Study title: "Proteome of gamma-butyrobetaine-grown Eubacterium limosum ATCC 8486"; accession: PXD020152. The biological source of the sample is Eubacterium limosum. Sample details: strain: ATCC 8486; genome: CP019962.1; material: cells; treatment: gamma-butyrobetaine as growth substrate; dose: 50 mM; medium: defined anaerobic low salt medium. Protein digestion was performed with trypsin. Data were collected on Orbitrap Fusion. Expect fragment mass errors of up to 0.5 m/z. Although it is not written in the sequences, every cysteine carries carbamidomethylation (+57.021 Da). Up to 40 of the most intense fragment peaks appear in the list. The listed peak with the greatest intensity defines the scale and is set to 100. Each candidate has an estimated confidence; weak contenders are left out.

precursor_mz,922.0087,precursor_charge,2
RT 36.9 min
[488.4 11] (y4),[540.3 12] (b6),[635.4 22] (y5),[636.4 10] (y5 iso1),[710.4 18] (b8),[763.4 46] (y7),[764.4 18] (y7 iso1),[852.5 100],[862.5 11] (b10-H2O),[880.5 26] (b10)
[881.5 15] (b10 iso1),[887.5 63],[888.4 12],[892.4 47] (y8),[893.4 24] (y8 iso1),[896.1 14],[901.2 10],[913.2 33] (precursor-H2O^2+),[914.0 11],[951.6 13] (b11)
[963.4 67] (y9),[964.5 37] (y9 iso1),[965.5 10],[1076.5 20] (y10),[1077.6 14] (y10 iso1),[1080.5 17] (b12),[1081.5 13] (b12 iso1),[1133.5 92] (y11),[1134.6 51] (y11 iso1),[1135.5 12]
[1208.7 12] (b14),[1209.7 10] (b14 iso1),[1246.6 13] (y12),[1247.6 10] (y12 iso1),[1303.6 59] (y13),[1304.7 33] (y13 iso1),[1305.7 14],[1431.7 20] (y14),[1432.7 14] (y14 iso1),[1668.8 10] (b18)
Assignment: IGVAAQGLGLAEGAFEIAR
Confidence in the match: confident
Competing matches: none in contention
Explained intensity: 76%
Measured neutral mass: 1842.003 Da
Residues the ladder does not order: I1-A5, G13-A14, E16-A18